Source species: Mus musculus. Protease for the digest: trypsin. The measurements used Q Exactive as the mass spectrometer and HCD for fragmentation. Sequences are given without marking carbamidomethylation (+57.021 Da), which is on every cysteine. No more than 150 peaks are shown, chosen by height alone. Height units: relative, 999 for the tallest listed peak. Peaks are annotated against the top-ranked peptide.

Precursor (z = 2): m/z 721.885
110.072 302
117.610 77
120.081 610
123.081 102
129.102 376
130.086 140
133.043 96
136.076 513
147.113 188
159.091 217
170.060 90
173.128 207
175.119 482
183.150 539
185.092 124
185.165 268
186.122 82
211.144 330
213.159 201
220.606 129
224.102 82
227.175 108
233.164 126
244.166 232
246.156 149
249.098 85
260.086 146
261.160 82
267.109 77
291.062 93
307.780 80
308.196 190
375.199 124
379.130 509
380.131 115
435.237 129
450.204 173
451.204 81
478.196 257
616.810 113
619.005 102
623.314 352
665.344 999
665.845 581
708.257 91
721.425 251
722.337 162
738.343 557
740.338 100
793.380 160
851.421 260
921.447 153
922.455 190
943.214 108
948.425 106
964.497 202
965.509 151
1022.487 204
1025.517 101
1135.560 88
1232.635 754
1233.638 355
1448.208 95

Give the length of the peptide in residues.
13 residues.

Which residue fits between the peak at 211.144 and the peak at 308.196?
The spacing of 97.052 matches proline (P), whose residue mass is 97.053.

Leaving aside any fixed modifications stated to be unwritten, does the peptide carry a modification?
No modifications to list.

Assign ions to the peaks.
* 175.119 = y1 +R
* 246.156 = y2 +A
* 375.199 = y3 +E
* 793.380 = y7
* 921.447 = y8 +Q
* 1022.487 = y9 +T
* 1135.560 = y10 +I
* 1232.635 = y11 +P
* 616.810 = y11^2
* 665.344 = y12^2 +P
* 211.144 = b2 +LP
* 308.196 = b3 +P
* 183.150 = a2
* 120.081 = immonium F
* 665.845 = y12^2+i
* 1233.638 = y11+i

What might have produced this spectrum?
LPPITQFAAEEAR
Confidence: high, 99%
Other candidates: none found

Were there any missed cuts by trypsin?
Missed sites: 0.

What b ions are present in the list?
b2 and b3.